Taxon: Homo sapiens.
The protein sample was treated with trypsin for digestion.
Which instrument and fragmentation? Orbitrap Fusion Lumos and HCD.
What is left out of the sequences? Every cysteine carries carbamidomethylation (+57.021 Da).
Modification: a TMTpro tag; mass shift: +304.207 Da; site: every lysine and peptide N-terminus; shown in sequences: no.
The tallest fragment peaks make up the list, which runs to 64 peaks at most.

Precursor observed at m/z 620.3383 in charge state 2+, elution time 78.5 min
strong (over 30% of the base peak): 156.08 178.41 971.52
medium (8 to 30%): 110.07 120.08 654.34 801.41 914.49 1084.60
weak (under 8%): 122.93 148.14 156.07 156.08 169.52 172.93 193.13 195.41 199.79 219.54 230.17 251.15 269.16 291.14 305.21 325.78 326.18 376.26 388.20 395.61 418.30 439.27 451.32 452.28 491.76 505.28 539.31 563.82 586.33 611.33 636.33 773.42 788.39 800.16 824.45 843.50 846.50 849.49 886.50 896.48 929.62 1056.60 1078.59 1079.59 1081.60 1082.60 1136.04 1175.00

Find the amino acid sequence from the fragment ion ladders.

Given a precursor m/z of 620.3383 and a charge of 2+, the neutral mass equals 1238.662 Da.

For the y series, read from the C-terminus and start from water plus a proton (19.018):
y1 156.08: +137.06 = H
y2 269.16: +113.08 = L/I
y3 326.18: +57.02 = G
y4 439.27: +113.09 = L/I
y5 586.33: +147.06 = F
y7 788.39: +202.06 = possibly A + M, or D + S
Step from the last y ion to MH+: 451.28 = F with the terminal +304.21

b-ion ladder, read starting at the N-terminus, from a single proton (1.007):
b1 452.28: +451.27 = F with the terminal +304.21
b2 539.31: +87.03 = S
b3 654.34: +115.03 = D
b4 801.41: +147.07 = F
b5 914.49: +113.08 = L/I
b6 971.52: +57.03 = G
b7 1084.60: +113.08 = L/I
From: last b ion; to: whole peptide (MH+ - H2O); difference: 137.06 = H

FSDFLGLH matches; calculated mass 1238.662 Da. The steps do not tell L from I, so the letters chosen there are not shown by the ladders.

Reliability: 99%
Fragment assignments:
- H immonium, 110.07
- F immonium, 120.08
- y1, 156.08
- y2-H2O, 251.15
- y2, 269.16
- whole tag, 305.21
- y3, 326.18
- y4, 439.27
- b1, 452.28
- b2, 539.31
- y5, 586.33
- prec-H2O++, 611.33
- b3-H2O, 636.33
- b3, 654.34
- a4, 773.42
- y7, 788.39
- b4, 801.41
- a5, 886.50
- b5-H2O, 896.48
- b5, 914.49
- b6, 971.52
- a7, 1056.60
- b7, 1084.60